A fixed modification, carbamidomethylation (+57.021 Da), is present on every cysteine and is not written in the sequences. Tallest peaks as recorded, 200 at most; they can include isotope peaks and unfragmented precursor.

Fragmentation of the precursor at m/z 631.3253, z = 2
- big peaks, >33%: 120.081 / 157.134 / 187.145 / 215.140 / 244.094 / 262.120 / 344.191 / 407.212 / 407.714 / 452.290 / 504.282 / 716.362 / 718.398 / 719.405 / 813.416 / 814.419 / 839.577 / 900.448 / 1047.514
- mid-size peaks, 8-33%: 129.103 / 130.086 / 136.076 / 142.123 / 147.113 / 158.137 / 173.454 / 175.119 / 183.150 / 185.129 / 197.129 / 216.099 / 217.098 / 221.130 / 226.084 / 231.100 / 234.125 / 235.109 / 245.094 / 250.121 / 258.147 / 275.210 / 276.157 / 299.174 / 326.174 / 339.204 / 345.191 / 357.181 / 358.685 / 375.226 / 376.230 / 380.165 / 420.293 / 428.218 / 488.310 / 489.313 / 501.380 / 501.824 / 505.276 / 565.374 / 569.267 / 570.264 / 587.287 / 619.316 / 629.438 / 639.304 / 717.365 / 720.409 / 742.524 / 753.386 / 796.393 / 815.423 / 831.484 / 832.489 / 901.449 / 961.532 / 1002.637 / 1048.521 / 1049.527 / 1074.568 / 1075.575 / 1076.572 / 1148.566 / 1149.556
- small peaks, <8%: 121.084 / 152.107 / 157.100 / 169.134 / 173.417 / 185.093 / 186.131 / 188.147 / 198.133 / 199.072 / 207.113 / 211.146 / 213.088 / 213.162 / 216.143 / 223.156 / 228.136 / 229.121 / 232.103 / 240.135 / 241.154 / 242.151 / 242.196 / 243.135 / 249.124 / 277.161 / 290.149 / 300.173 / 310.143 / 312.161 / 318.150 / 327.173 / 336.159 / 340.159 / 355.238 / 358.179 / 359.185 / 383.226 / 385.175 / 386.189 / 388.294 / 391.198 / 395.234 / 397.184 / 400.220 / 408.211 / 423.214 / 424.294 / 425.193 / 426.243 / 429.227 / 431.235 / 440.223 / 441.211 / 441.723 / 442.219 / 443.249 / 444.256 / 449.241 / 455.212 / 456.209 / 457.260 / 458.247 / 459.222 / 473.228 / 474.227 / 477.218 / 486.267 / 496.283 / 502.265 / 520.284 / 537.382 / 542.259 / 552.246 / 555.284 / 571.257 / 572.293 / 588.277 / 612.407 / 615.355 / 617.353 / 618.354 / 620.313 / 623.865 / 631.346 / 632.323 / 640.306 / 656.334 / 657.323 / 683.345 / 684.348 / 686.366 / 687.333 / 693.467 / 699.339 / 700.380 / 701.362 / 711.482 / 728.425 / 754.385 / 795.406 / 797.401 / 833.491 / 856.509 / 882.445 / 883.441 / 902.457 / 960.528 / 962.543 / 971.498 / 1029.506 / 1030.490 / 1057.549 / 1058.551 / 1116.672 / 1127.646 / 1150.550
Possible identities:
- ITFSPPDITDR: 0.99
Mods: none
Formula: C56H88N14O19
Calculated mass: 1260.6350 Da
Error: +0.8 ppm
Intensity explained: 36%
Bonds covered: 9 of 10
Protein: DegT/DnrJ/EryC1/StrS aminotransferase family protein (HMPREF0397_1958, D5RFH3)
Residues the ladder does not order: P6-D7
Fragment annotation: 120.081 -> immonium F | 121.084 -> immonium F isotope | 175.119 -> y1 | 187.145 -> a2 | 188.147 -> a2 isotope | 197.129 -> b2-H2O | 198.133 -> b2-H2O isotope | 215.140 -> b2 | 216.143 -> b2 isotope | 290.149 -> y2 | 310.143 -> int. PPD | 326.174 -> int. PDI | 336.159 -> int. TFS | 358.685 -> y6 2+ | 359.185 -> y6 2+ isotope | 391.198 -> y3 | 407.212 -> y7 2+ | 407.714 -> y7 2+ isotope | 408.211 -> y7 2+ 2nd isotope | 431.235 -> b4-H2O | 441.723 -> y8-H2O 2+ | 449.241 -> b4 | 486.267 -> y4-H2O | 504.282 -> y4 | 639.304 -> int. PPDITD | 640.306 -> int. PPDITD isotope | 699.339 -> y6-NH3 | 716.362 -> y6 | 717.365 -> y6 isotope | 795.406 -> y7-H2O | 796.393 -> y7-NH3 | 797.401 -> y7-NH3 isotope | 813.416 -> y7 | 814.419 -> y7 isotope | 815.423 -> y7 2nd isotope | 882.445 -> y8-H2O | 883.441 -> y8-H2O isotope | 900.448 -> y8 | 901.449 -> y8 isotope | 902.457 -> y8 2nd isotope | 1029.506 -> y9-H2O | 1030.490 -> y9-NH3 | 1047.514 -> y9 | 1048.521 -> y9 isotope | 1049.527 -> y9 2nd isotope | 1148.566 -> y10
Likely interfering peptide: AINEITEIVEK/2 at m/z 629.85, with 147.113 -> y1 | 185.129 -> b2 | 276.157 -> y2 | 299.174 -> b3 | 375.226 -> y3 | 428.218 -> b4 | 488.310 -> y4 | 617.353 -> y5 | 831.484 -> y7 | 960.528 -> y8 | 1074.568 -> y9

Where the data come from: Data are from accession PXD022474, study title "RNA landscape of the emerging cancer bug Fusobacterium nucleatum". organism=Fusobacterium nucleatum subsp. nucleatum ATCC 23726. The sample: strain: ATCC 23726. The digestion used trypsin. Recorded with HCD fragmentation (instrument: Orbitrap Fusion).